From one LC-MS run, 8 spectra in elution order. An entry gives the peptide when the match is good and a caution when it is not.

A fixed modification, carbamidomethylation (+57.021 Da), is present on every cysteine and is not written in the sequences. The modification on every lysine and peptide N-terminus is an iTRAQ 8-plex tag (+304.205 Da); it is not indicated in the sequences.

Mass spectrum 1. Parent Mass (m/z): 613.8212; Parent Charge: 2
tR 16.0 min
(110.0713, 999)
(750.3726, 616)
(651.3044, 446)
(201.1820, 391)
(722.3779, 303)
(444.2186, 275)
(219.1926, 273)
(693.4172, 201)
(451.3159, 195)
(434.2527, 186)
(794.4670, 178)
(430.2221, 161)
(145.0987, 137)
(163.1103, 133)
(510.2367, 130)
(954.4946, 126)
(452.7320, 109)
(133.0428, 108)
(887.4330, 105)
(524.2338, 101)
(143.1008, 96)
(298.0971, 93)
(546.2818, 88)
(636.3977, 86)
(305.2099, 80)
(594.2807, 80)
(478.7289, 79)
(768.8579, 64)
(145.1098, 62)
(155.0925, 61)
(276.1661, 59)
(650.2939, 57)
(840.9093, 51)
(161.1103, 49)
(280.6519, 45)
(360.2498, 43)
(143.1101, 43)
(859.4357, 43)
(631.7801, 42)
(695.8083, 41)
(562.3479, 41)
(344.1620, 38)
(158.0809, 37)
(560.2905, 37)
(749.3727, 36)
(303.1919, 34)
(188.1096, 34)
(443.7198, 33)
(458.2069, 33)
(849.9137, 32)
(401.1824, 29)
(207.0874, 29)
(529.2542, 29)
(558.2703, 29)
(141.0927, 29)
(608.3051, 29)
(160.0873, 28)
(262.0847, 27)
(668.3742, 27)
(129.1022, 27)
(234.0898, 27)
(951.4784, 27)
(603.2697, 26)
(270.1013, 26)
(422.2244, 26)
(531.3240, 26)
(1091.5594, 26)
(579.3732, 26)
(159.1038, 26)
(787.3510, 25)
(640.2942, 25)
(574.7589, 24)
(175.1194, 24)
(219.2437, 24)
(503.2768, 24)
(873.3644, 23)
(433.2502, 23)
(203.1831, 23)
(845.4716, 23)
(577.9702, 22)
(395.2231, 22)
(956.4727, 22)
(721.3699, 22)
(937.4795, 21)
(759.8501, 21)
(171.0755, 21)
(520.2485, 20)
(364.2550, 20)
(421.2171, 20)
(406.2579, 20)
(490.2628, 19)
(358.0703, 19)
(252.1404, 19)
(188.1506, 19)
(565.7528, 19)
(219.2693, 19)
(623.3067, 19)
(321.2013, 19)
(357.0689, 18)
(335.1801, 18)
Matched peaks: nothing assigned
First choice: unassigned
Some peaks fit a peptide that may have been co-isolated: ECGVHCTGGQK [z=3] - y1 (451.3159); y2 (579.3732); y3 (636.3977); b3 (651.3044); y4 (693.4172); b4 (750.3726); y5 (794.4670); b5 (887.4330); y6 (954.4946); y7 (1091.5594)

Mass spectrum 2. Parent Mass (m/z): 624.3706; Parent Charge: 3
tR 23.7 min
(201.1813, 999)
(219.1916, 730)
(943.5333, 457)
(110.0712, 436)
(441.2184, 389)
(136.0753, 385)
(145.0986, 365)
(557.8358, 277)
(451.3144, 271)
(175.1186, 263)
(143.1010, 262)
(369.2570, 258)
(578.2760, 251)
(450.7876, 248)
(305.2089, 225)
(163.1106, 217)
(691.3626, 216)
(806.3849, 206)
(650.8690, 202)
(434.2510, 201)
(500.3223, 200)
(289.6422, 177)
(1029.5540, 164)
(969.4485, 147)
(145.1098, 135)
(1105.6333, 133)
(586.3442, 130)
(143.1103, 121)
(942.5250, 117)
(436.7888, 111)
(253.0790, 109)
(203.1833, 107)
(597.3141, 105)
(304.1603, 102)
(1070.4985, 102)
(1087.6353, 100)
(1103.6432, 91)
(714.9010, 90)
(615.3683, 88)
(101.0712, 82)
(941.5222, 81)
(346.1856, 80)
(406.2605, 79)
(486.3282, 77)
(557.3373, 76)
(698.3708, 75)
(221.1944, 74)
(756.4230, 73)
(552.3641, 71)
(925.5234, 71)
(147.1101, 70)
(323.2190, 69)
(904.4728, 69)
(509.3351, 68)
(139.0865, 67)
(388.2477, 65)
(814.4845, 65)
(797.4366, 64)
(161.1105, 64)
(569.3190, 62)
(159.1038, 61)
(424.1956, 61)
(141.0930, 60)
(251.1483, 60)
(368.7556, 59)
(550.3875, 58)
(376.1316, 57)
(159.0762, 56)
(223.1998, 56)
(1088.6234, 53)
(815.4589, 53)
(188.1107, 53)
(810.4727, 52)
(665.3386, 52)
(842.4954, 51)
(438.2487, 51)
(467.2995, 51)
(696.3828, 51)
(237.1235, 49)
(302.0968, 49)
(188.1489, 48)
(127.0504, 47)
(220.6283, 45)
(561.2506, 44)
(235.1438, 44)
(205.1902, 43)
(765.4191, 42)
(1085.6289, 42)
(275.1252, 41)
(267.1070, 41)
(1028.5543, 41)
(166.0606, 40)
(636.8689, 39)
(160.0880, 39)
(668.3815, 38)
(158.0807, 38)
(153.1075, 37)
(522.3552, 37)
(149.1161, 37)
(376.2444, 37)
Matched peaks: nothing assigned
First choice: no confident match

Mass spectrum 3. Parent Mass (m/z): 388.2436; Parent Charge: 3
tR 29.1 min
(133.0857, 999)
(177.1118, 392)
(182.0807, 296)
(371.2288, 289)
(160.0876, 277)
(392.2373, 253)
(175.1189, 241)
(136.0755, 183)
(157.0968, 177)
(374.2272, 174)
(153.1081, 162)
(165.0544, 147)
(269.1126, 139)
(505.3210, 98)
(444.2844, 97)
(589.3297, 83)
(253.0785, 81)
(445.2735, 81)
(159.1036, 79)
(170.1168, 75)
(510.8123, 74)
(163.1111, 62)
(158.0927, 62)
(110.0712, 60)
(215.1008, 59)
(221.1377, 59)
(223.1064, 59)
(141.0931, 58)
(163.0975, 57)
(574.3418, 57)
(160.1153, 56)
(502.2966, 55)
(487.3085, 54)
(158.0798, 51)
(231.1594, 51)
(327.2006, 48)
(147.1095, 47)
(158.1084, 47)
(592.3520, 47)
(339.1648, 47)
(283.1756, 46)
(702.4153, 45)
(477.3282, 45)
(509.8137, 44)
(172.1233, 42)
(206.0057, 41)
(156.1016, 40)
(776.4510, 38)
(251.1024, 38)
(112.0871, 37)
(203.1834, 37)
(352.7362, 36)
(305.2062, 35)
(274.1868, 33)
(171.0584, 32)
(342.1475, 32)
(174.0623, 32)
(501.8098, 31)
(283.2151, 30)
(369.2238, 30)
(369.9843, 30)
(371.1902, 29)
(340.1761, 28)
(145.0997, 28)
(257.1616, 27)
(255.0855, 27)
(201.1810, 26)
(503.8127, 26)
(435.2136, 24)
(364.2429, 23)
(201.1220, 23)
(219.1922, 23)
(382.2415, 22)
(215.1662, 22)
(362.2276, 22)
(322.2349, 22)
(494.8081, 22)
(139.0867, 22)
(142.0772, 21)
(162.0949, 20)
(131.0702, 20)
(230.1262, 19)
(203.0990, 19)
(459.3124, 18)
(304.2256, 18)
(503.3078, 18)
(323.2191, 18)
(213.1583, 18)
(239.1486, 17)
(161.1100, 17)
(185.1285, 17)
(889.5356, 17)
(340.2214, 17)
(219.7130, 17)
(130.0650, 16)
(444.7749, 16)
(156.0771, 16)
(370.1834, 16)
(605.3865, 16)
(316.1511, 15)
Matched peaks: y1 (175.1189); y2 (274.1868); y4 (502.2966); y5 (589.3297); y6 (702.4153); b1(2+) (231.1594); b4 (776.4510); b5 (889.5356); b5(2+) (445.2735); b6(2+) (494.8081); y1-NH3 (158.0927); y2-NH3 (257.1616); p-H2O(3+) (382.2415); immonium R-NH3 (112.0871)
First choice: RLSDIVR - 0.85; else none of these - 0.15
PTMs: only the fixed ones
Monoisotopic mass: 1161.7137 Da
Precursor error: -4.0 ppm
Explained intensity: 12%
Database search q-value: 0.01
Organism: Penaeus vannamei

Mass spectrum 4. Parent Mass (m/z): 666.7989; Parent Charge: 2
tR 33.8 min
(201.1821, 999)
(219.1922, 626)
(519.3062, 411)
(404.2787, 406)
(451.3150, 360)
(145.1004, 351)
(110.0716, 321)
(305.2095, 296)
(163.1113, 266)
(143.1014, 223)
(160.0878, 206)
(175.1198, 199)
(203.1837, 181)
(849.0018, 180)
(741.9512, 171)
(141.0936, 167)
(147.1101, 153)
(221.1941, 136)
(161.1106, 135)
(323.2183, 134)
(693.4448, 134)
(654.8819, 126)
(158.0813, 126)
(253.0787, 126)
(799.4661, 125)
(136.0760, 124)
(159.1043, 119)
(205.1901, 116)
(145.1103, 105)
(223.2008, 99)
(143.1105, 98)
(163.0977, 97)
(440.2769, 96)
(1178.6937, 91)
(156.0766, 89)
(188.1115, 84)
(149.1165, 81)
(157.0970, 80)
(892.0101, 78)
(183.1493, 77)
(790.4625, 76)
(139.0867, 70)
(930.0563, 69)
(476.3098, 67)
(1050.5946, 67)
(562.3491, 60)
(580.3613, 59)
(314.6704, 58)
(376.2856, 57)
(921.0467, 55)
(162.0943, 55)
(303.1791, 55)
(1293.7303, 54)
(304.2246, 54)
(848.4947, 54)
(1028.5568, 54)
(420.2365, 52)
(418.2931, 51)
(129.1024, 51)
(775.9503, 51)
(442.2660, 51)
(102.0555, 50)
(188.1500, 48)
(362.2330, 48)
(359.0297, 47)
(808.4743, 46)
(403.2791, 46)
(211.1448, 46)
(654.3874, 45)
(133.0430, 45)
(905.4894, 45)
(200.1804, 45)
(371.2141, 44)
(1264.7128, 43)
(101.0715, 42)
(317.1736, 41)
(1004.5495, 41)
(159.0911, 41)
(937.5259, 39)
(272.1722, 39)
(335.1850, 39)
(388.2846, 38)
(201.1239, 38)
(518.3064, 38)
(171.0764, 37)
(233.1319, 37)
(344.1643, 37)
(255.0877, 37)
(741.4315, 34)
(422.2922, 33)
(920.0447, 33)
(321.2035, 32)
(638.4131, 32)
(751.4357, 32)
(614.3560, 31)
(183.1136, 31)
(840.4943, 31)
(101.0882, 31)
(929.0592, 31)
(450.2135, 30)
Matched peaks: nothing assigned
First choice: no reliable match

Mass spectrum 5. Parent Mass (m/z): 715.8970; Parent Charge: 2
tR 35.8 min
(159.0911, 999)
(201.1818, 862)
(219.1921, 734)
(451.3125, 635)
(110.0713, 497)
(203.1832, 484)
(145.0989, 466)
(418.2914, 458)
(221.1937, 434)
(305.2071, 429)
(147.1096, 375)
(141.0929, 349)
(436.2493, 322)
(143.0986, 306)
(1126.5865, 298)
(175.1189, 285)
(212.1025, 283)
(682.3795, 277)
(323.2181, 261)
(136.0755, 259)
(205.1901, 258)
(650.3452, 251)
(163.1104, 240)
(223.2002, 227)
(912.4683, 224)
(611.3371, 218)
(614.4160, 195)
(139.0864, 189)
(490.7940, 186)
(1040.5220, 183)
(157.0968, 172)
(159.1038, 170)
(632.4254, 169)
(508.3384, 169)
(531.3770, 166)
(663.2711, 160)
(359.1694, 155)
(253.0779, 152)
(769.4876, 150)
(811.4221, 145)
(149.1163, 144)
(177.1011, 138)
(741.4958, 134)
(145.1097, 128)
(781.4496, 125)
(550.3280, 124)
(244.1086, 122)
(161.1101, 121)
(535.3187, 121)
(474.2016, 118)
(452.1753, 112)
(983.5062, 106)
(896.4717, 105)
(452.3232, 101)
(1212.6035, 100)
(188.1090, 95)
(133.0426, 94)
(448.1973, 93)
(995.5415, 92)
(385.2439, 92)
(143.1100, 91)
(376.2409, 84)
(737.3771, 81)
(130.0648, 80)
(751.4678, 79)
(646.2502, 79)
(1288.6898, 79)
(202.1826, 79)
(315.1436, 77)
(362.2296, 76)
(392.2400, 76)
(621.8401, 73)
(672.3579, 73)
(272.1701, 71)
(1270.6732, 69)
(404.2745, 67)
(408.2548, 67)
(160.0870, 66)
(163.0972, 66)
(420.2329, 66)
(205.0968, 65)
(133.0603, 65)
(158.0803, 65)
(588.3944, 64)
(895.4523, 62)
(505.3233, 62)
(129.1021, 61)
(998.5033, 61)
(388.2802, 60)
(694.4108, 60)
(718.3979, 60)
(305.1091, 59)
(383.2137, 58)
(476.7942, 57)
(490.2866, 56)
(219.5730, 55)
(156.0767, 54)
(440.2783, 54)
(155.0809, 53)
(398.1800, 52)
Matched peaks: y1 (451.3125); y2 (508.3384); y3 (694.4108); y4 (781.4496); y5 (896.4717); y6 (995.5415); b1 (436.2493); b2 (535.3187); b3 (650.3452); b4 (737.3771); a1 (408.2548); immonium W (159.0911)
First choice: MVDSWGK - 0.90
PTMs: only the fixed ones
Monoisotopic mass: 1429.7849 Da
Precursor error: -3.8 ppm
Explained intensity: 17%
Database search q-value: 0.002

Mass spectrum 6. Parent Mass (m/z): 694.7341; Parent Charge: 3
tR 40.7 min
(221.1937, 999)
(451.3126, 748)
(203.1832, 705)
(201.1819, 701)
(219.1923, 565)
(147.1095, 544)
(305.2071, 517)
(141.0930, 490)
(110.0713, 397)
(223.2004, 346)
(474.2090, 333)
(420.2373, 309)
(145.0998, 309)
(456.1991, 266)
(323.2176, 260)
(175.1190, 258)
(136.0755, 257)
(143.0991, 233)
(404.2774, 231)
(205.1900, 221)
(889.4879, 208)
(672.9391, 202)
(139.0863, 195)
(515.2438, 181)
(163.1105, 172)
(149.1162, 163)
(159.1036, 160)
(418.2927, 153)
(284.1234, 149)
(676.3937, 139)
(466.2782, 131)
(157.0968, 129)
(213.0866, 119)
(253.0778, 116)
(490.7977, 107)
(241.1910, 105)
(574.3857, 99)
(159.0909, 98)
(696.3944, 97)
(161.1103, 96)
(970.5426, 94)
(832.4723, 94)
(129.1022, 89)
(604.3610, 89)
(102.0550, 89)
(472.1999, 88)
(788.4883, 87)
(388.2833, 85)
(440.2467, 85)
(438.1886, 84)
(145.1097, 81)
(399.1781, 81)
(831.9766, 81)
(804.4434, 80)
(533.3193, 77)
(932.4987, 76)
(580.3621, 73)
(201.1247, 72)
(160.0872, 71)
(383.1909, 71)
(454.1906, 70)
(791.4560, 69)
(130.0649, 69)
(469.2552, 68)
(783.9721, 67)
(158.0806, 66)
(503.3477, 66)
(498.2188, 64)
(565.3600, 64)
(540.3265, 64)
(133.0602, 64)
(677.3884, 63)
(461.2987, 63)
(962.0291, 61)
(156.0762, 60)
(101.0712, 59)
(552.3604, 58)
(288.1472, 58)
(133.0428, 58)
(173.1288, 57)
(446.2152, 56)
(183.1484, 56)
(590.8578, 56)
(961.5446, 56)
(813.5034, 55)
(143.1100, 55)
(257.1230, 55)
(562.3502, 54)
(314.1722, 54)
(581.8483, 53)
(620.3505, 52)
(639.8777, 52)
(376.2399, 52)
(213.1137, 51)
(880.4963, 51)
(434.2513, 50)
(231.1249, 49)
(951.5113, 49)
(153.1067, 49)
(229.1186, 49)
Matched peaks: y1 (451.3126); y2 (565.3600); y4 (791.4560); y8(2+) (639.8777); y12(2+) (831.9766); b1 (420.2373); b2 (533.3193); b3 (604.3610); b5 (804.4434); b6 (951.5113); y3-H2O (676.3937); y3-NH3 (677.3884); immonium E (102.0550); y12(2+) iso1 (832.4723)
First choice: DLAAEFAIRPENK - 0.80; else none of these - 0.20

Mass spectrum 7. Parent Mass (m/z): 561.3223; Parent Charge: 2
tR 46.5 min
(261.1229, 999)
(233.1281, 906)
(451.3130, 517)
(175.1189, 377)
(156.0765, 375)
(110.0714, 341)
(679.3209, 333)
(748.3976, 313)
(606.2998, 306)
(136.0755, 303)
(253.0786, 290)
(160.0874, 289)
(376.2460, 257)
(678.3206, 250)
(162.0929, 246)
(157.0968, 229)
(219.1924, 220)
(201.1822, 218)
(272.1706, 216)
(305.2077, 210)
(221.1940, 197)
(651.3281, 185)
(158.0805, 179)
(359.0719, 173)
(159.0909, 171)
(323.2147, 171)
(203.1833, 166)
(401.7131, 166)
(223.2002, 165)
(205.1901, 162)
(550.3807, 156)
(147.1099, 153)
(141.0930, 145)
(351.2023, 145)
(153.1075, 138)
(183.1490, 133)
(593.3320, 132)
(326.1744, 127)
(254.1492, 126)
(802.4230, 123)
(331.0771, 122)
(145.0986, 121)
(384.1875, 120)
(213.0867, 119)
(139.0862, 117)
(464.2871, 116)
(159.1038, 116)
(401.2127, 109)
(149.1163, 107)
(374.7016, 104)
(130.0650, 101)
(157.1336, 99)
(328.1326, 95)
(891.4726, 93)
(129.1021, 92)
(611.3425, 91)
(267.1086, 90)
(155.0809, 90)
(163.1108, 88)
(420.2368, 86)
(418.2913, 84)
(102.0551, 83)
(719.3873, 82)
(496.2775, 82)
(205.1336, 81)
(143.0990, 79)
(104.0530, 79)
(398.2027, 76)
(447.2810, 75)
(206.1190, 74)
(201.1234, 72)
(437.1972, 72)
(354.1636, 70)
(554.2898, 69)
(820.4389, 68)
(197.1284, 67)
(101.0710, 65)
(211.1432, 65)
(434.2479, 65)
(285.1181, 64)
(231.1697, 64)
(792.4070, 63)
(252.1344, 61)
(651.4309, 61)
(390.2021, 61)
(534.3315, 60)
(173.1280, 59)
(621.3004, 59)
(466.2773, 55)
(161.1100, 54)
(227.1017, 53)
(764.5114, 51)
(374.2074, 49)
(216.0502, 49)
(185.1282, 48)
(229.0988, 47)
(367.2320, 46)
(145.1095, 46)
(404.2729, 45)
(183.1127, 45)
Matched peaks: nothing assigned
First choice: unknown

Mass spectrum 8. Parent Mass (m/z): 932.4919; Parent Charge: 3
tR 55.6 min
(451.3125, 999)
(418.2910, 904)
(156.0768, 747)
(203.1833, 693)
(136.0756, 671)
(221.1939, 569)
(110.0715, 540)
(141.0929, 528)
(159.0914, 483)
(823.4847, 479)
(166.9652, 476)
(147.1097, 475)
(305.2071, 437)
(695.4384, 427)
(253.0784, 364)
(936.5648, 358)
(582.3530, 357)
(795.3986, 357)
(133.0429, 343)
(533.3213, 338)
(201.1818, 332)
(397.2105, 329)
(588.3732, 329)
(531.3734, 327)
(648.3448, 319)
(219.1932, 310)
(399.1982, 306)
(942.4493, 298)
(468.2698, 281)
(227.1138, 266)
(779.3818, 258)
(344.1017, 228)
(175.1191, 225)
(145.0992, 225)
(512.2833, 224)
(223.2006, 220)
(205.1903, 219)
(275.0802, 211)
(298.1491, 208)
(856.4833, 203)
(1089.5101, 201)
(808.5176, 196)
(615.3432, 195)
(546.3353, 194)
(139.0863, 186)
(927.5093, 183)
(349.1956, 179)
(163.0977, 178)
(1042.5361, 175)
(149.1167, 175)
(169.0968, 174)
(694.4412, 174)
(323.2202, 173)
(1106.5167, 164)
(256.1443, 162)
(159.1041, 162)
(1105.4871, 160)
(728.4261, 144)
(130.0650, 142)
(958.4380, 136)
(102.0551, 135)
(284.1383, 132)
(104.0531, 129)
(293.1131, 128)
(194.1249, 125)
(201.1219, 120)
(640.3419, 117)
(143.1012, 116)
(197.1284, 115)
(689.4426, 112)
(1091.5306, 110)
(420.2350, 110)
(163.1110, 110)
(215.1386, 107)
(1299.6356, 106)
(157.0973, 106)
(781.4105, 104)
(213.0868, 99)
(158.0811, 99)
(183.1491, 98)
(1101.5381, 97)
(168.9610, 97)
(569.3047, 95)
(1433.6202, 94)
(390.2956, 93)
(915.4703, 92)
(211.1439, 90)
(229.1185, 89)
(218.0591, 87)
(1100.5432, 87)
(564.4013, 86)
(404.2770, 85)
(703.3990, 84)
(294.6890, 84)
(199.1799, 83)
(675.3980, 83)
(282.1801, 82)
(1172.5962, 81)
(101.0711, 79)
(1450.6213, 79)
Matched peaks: y1 (451.3125); y2 (582.3530); y3 (695.4384); y4 (808.5176); b1 (468.2698); b2 (615.3432); b3 (728.4261); b4 (856.4833); b5 (927.5093); b6 (1042.5361); b8 (1299.6356); immonium Q (101.0711); immonium E (102.0551); immonium M (104.0531); immonium C(cam) (133.0429); immonium Y (136.0756); immonium W (159.0914); intact tag (305.2071)
First choice: YFLQADEQLDCNWLLMK - 0.90
PTMs: only the fixed ones
Monoisotopic mass: 2794.4284 Da
Precursor error: +9.1 ppm
Explained intensity: 24%
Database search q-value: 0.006
Organism: Penaeus vannamei

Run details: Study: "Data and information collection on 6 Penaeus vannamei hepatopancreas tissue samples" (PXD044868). Organism: Penaeus vannamei. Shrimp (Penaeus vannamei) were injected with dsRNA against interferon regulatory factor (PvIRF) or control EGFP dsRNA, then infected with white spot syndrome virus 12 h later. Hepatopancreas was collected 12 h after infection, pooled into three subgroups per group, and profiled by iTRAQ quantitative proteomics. Experimental condition: material: hepatopancreas; treatment: white spot syndrome virus infection; time: 12 h post infection. Proteolysis: trypsin. MS instrument: Q Exactive HF.